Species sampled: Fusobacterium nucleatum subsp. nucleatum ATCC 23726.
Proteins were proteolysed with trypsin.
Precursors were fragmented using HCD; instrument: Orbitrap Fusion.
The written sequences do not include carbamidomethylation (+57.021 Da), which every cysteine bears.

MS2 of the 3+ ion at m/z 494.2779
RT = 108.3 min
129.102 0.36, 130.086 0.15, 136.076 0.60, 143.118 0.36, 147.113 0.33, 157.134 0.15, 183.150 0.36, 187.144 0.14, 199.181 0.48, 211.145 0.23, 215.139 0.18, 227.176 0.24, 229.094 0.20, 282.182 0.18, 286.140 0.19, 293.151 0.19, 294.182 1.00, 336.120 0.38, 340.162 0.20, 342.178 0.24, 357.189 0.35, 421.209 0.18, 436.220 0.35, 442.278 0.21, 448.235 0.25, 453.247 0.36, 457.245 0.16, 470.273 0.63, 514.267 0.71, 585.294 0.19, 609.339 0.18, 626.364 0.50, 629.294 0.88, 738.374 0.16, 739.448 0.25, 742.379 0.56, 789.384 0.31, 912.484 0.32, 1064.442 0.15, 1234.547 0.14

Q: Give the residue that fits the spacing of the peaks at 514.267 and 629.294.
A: The gap is 115.027, which matches aspartate (D), residue mass 115.027.

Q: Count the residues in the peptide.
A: It has 13 residues.

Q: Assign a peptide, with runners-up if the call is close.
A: KNNLVGLLDGYFK
Match confidence: almost certain

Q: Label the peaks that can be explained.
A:
m/z 129.102: y1-H2O
m/z 130.086: y1-NH3
m/z 136.076: imm Y
m/z 147.113: y1
m/z 199.181: internal-LL-CO
m/z 227.176: internal-LL
m/z 229.094: internal-NN
m/z 286.140: internal-LDG
m/z 294.182: y2
m/z 336.120: internal-DGY
m/z 340.162: b3-NH3
m/z 342.178: internal-NNL
m/z 357.189: b3
m/z 442.278: a4
m/z 448.235: y8-NH3++
m/z 453.247: b4-NH3
m/z 457.245: y3
m/z 470.273: b4
m/z 514.267: y4
m/z 609.339: b6-NH3
m/z 626.364: b6
m/z 629.294: y5
m/z 739.448: b7
m/z 742.379: y6
m/z 912.484: y8

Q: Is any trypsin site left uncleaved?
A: The number of missed sites is 1: after K1.

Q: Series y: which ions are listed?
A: y1, y2, y3, y4, y5, y6 and y8.

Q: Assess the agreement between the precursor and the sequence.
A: m/z calculated: 494.2768. Resulting error: +2.2 ppm.